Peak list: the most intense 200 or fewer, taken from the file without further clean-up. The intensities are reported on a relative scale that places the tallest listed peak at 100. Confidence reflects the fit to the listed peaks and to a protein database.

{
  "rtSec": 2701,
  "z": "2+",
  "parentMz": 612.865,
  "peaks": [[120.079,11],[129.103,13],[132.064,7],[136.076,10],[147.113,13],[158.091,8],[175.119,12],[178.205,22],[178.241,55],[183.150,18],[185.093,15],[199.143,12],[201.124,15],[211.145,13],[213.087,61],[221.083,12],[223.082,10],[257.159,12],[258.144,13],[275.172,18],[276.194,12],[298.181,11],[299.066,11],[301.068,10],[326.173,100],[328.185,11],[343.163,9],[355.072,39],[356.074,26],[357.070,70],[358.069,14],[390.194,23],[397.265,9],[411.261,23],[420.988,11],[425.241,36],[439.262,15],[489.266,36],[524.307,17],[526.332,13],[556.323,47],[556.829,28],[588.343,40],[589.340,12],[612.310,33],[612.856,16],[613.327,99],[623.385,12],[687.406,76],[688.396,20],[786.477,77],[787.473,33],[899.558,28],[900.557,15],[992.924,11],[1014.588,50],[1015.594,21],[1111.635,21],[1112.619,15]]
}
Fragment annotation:
- y1-H2O, 129.10
- y1, 147.11
- a2, 183.15
- internal-PD-CO, 185.09
- internal-VV, 199.14
- b2, 211.15
- internal-PD, 213.09
- y2-NH3, 258.14
- y2, 275.17
- a3, 298.18
- b3, 326.17
- internal-VDQ, 343.16
- y3, 390.19
- a4, 411.26
- internal-PDIV, 425.24
- b4, 439.26
- y4, 489.27
- internal-PDIVV, 524.31
- y10 2+, 556.32
- y10 2+ isotope, 556.83
- y5, 588.34
- y6, 687.41
- y7, 786.48
- y8, 899.56
- y8 isotope, 900.56
- y9, 1014.59
- y9 isotope, 1015.59
- y10, 1111.64
Possible identities:
- LPDIVVVVDQK: 0.99
PTMs: none
Formula: C56H97N13O17
Calculated mass: 1223.7125 Da
Bonds covered: 10 of 10
Precursor neutral mass: 1223.715 Da
Residues whose order the peaks leave open: none

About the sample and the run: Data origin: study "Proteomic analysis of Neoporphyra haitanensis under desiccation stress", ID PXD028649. Taxonomy: Pyropia haitanensis. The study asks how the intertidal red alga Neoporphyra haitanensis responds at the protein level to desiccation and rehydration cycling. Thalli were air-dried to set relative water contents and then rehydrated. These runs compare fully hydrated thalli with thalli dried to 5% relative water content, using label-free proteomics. Proteins were subjected to digestion with trypsin. MS2 spectra: HCD, acquired on Orbitrap Fusion Lumos.